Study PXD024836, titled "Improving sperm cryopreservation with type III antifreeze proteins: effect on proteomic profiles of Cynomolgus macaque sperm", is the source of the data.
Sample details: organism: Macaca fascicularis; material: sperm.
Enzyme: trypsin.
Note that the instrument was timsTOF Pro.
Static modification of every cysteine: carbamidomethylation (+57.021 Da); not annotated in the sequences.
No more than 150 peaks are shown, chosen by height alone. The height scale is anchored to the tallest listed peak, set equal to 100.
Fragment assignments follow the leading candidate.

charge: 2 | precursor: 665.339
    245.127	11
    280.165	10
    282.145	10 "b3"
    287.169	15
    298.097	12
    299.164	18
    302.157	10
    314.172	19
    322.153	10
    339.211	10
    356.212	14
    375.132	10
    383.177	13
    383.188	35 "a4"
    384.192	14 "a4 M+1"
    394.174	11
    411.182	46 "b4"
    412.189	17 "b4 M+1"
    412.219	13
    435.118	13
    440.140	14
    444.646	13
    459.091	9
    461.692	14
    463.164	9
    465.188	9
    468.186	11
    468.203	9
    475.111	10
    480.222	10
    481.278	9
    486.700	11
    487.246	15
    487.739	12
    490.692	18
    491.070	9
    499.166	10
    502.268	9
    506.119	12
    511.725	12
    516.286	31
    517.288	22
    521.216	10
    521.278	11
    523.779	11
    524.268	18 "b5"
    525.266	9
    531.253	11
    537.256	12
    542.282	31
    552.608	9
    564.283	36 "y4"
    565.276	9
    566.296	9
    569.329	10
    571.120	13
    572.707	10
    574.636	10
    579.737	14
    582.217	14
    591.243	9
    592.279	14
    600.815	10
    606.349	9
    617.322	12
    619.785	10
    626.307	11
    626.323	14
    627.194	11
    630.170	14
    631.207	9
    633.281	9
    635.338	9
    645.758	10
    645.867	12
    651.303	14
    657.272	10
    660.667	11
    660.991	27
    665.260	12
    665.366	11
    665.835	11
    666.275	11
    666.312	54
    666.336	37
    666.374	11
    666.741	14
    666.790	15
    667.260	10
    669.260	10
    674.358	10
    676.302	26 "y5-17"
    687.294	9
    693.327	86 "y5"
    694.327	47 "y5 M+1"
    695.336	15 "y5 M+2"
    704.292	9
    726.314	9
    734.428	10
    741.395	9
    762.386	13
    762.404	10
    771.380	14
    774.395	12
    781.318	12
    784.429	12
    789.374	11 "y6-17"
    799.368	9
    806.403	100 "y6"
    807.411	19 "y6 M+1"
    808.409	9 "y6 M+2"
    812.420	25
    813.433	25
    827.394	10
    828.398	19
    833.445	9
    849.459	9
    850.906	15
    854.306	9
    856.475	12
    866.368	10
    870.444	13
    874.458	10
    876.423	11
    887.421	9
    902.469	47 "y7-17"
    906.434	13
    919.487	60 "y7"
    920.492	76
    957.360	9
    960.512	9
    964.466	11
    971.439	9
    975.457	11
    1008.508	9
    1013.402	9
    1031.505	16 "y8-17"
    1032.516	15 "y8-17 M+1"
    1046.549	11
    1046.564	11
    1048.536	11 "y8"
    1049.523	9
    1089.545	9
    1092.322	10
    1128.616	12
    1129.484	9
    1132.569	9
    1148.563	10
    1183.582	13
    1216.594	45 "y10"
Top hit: IN[-17.0265]AELLEFQNR (prob. 70%) / anything else (prob. 30%)
Measured neutral mass: 1328.663 Da